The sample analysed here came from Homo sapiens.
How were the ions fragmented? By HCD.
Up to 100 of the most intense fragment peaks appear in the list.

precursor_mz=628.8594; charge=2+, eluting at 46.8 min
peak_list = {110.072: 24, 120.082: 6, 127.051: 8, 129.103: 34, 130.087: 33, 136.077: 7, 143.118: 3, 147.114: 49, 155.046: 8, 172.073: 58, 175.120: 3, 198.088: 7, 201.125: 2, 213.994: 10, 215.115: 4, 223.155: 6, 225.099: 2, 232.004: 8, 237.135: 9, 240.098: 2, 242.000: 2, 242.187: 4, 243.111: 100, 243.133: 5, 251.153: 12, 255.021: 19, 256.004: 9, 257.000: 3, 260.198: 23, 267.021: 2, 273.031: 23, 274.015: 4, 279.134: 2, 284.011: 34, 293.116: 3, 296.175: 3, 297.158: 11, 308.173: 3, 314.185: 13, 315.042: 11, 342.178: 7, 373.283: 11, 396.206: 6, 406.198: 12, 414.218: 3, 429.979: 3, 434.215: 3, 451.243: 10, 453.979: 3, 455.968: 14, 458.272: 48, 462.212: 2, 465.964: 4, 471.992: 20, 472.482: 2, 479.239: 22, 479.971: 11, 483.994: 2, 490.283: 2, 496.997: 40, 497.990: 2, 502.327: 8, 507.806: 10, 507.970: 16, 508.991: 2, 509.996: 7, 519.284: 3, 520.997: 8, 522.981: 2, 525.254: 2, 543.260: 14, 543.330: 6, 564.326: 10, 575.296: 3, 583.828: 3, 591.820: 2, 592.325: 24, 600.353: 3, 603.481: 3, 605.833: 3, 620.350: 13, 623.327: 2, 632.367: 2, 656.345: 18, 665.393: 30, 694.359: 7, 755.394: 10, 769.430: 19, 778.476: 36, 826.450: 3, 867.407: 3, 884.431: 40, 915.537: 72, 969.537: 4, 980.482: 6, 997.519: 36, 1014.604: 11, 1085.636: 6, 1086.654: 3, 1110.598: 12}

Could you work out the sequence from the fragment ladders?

The precursor at m/z 628.8594 with charge 2+ has a neutral mass of 1255.704 Da.

y series, C-terminal residue first, counted from water plus a proton (19.018):
y1 147.114: +128.096 = K
y2 260.198: +113.084 = L/I
y3 373.283: +113.085 = L/I
y4 502.327: +129.044 = E
y5 665.393: +163.066 = Y
y6 778.476: +113.083 = L/I
y7 915.537: +137.061 = H
y8 1014.604: +99.067 = V
y9 1085.636: +71.032 = A
Remainder from the last y ion to MH+: 171.08 = a gap that may be G + N (this step gives no order)

b series read N-terminus first; origin at a proton (1.007):
b2 172.073: +171.066 = a gap that may be G + N (this step gives no order)
b3 243.111: +71.038 = A
b4 342.178: +99.067 = V
b5 479.239: +137.061 = H
b6 592.325: +113.086 = L/I
b7 755.394: +163.069 = Y
b8 884.431: +129.037 = E
b9 997.519: +113.088 = L/I
b10 1110.598: +113.079 = L/I
Mass difference, last b ion to MH+ minus H2O: 128.10 = K

Putting the steps together: [gap 171.066]AVHLYELLK. This is not a full sequence. Leu and Ile weigh the same, so both are written L.

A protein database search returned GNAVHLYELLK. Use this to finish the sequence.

171.066 = GN (calculated 171.064)
The peptide's calculated mass is 1255.692 Da.

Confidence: 99%
Interpreted peaks: Imm-H = 110.072 | y1-H2O = 129.103 | y1-NH3 = 130.087 | Imm-Y = 136.077 | y1 = 147.114 | b2-NH3 = 155.046 | b2 = 172.073 | a3 = 215.115 | int(HL-CO) = 223.155 | b3-H2O = 225.099 | int(VH) = 237.135 | y2-H2O = 242.187 | b3 = 243.111 | int(EL) = 243.133 | int(HL) = 251.153 | y2 = 260.198 | int(YE) = 293.116 | int(AVH) = 308.173 | a4 = 314.185 | b4 = 342.178 | y3 = 373.283 | int(LYE) = 406.198 | int(HLY) = 414.218 | a5 = 451.243 | y7++ = 458.272 | b5-NH3 = 462.212 | b5 = 479.239 | y4 = 502.327 | y8++ = 507.806 | int(LYEL) = 519.284 | int(HLYE) = 543.260 | y9++ = 543.330 | a6 = 564.326 | b6-NH3 = 575.296 | b6 = 592.325 | precursor-NH3++ = 620.350 | y5 = 665.393 | b7 = 755.394 | y6 = 778.476 | b8-NH3 = 867.407 | b8 = 884.431 | y7 = 915.537 | b9-NH3 = 980.482 | b9 = 997.519 | y8 = 1014.604 | y9 = 1085.636 | b10 = 1110.598